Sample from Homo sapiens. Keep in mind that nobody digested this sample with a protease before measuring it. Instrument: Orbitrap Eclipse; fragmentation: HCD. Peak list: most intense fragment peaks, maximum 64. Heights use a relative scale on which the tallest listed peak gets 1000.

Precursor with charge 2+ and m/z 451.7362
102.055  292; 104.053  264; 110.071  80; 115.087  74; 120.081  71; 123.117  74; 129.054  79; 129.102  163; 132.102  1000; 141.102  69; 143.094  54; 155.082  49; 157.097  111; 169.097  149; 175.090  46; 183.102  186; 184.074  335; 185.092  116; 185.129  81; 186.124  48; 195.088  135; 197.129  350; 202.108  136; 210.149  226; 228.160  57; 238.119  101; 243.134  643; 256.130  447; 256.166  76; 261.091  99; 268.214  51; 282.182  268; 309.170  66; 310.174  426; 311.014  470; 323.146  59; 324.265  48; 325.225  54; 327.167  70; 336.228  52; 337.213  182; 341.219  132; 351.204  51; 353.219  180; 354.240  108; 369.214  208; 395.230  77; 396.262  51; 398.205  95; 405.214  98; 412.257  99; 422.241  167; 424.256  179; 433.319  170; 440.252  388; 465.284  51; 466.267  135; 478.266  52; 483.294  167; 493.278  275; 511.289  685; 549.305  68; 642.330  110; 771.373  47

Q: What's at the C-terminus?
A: Leucine or isoleucine, written L/I.

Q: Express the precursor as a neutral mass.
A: That works out to 901.458 Da: (m/z − 1.00728) × 2.

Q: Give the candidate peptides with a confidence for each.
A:
* SPALAAMEL | very high

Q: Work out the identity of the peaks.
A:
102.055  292 immonium E; 104.053  264 immonium M; 110.071  80 ?; 115.087  74 ?; 120.081  71 ?; 123.117  74 ?; 129.054  79 ?; 129.102  163 ?; 132.102  1000 y1; 141.102  69 internal PA-CO; 143.094  54 ?; 155.082  49 ?; 157.097  111 a2; 169.097  149 internal PA; 175.090  46 ?; 183.102  186 ?; 184.074  335 ?; 185.092  116 b2; 185.129  81 internal AL; 186.124  48 ?; 195.088  135 ?; 197.129  350 ?; 202.108  136 ?; 210.149  226 ?; 228.160  57 ?; 238.119  101 b3-H2O; 243.134  643 y2-H2O; 256.130  447 b3; 256.166  76 internal ALA; 261.091  99 internal ME; 268.214  51 ?; 282.182  268 internal PAL; 309.170  66 ?; 310.174  426 ?; 311.014  470 ?; 323.146  59 ?; 324.265  48 ?; 325.225  54 ?; 327.167  70 ?; 336.228  52 ?; 337.213  182 ?; 341.219  132 a4; 351.204  51 b4-H2O; 353.219  180 internal PALA; 354.240  108 ?; 369.214  208 b4; 395.230  77 ?; 396.262  51 ?; 398.205  95 ?; 405.214  98 ?; 412.257  99 a5; 422.241  167 b5-H2O; 424.256  179 internal PALAA; 433.319  170 ?; 440.252  388 b5; 465.284  51 ?; 466.267  135 ?; 478.266  52 ?; 483.294  167 a6; 493.278  275 b6-H2O; 511.289  685 b6; 549.305  68 ?; 642.330  110 b7; 771.373  47 b8